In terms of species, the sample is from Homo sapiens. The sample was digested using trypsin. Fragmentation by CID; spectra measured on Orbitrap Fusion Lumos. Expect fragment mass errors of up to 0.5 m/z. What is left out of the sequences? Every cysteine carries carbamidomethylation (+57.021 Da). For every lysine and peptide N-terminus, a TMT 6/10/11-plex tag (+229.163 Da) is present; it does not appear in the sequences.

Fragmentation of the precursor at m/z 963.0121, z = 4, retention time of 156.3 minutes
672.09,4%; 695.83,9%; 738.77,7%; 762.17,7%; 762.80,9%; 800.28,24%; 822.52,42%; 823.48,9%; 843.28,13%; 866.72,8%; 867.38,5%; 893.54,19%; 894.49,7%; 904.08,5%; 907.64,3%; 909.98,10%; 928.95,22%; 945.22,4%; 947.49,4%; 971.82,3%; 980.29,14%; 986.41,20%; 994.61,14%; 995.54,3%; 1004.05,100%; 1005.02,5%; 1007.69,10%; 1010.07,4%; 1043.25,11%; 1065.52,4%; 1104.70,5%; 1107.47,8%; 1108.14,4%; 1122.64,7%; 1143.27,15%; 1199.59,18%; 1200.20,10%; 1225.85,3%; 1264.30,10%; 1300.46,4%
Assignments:
822.52,y7
893.54,y8 +A
994.61,y9 +T
1065.52,y10 +A
1122.64,y11 +G
907.64,b13++
1007.69,b15++ +EA
1043.25,b16++ +A
1143.27,b18++ +EA
1199.59,b19++ +I
1264.30,b20++ +E
1104.70,y11-H2O
823.48,y7 13C
894.49,y8 13C
995.54,y9 13C
Plausible peptides:
1. VAAGVLCELAQDKEAAEAIEAEGATAPLTELLH (90%)
Modified residues: only the fixed ones; Mass error: -2.3 ppm; Matched intensity: 37%; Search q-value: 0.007; Organism: Homo sapiens; Observed mass: 3848.019 Da